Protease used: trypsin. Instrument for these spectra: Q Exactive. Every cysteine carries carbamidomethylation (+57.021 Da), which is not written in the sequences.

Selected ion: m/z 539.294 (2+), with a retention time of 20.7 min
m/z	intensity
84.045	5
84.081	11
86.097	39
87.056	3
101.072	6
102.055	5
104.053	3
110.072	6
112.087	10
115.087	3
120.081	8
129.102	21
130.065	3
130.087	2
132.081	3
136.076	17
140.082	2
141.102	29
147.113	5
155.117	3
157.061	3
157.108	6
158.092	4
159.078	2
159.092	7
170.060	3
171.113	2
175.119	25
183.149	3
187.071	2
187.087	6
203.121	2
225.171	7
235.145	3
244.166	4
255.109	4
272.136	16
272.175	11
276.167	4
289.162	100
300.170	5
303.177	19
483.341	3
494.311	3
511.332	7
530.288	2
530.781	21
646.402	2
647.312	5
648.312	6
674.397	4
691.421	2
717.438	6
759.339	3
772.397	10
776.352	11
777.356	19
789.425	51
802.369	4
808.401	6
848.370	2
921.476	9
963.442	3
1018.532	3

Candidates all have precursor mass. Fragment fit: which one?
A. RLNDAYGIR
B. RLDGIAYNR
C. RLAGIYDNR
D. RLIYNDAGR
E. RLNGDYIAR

Answer: C
b and y ions matched in the spectrum: 3 for A, 5 for B, 7 for C, 4 for D and 3 for E.

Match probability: 99%
Annotated peaks:
L/I immonium 86.097
N immonium 87.056
R-17 immonium 112.087
Y immonium 136.076
y1-18 157.108
y1-17 158.092
internal-GI 171.113
y1 175.119
y2-17 272.136
y2 289.162
a5 483.341
b5-17 494.311
b5 511.332
p-18^2+ 530.288
p-17^2+ 530.781
a6 646.402
b6 674.397
b7-17 772.397
b7 789.425
y7 808.401
y8 921.476